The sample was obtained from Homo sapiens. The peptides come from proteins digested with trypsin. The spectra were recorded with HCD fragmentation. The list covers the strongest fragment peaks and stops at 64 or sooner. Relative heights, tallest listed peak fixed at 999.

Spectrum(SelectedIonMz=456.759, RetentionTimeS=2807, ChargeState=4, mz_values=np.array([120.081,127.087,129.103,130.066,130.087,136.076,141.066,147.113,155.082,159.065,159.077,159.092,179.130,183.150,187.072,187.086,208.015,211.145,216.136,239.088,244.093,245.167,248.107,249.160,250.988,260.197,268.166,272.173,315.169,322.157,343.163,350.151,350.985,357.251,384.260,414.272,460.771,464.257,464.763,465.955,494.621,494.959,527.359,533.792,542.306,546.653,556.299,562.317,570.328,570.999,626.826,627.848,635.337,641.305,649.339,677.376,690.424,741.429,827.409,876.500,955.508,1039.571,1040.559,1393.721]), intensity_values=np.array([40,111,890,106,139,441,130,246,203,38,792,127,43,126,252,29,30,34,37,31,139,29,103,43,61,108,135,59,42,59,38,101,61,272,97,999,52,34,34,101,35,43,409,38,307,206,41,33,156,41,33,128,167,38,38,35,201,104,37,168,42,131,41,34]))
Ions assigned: y1 +K at 147.113; y2 +L at 260.197; y3 +P at 357.251; y3++ at 179.130; y4 +G at 414.272; y5 +L at 527.359; y6 +Y at 690.424; y7 +W at 876.500; y8 +Y at 1039.571; y10++ +SK at 627.848; y11++ +V at 677.376; y12++ +K at 741.429; y12+++ at 494.621; y14+++ +GV at 546.653; b2 +DA at 187.072; b3 +G at 244.093; b4 +V at 343.163; b6 +KV at 570.328; b11++ at 649.339; y1-H2O at 129.103; y1-NH3 at 130.087; b12-NH3 at 1393.721; a2 at 159.077; a4 at 315.169; GP-CO internal at 127.087; GP internal at 155.082; PL-CO internal at 183.150; PL internal at 211.145; SK internal at 216.136; LGP internal at 268.166; YW-CO internal at 322.157; YW internal at 350.151; GVKV internal at 384.260; immonium Y at 136.076; immonium W at 159.092; y12+++ 13C at 494.959
Interpretation: DAGVKVSKYWYLGPLK
Confidence: confident, 99%
Could also be: none close
Mods: none | Bonds covered: 13 of 15 | Observed mass: 1823.007 Da | Stretches of unproven order: D1-A2, S7-K8